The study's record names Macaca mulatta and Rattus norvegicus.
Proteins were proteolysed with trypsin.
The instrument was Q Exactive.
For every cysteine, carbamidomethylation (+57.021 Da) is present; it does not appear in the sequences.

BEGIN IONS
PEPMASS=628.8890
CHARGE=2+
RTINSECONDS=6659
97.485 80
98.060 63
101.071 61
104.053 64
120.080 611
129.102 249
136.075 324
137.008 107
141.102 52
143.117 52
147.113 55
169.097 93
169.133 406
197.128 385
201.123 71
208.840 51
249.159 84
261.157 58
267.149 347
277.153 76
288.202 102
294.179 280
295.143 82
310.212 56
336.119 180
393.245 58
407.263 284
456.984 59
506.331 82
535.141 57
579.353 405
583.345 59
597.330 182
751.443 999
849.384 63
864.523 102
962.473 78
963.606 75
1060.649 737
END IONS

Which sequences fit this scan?
VPPVLPAPLTPR, 99%

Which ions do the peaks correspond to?
583.345 y5, 751.443 y7 +PA, 864.523 y8 +L, 963.606 y9 +V, 1060.649 y10 +P, 579.353 y11^2+ +P, 197.128 b2 +VP, 294.179 b3 +P, 393.245 b4 +V, 506.331 b5 +L, 169.133 a2, 141.102 internal-PA-CO, 169.097 internal-PA, 310.212 internal-PVL, 407.263 internal-PPVL

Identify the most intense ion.
m/z 751.443 corresponds to y7, i.e. the last 7 residues (PAPLTPR), charge 1+.